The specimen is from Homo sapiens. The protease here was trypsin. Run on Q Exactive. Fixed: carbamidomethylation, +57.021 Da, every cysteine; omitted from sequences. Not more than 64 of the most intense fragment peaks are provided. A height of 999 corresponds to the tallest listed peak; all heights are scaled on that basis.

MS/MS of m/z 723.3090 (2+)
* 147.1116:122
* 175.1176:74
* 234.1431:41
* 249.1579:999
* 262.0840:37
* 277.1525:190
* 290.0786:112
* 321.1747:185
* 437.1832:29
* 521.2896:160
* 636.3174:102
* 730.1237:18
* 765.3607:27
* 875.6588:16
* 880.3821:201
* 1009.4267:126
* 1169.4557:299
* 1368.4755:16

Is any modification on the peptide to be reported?
The answer is yes: deamidation on N5 and deamidation on Q6.

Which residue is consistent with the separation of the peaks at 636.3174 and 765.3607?
The distance between the peaks is 129.0433, which fits the residue mass of glutamine (Q) with deamidation, 129.0426.

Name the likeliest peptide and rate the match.
- YICEN[+0.9840]Q[+0.9840]DSISSK	high

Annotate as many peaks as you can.
147.1116: y1, 234.1431: y2, 249.1579: a2, 262.0840: internal CE-CO, 277.1525: b2, 290.0786: internal CE, 321.1747: y3, 437.1832: b3, 521.2896: y5, 636.3174: y6, 765.3607: y7, 880.3821: y8, 1009.4267: y9, 1169.4557: y10

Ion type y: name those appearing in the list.
y1, y2, y3, y5, y6, y7, y8, y9 and y10.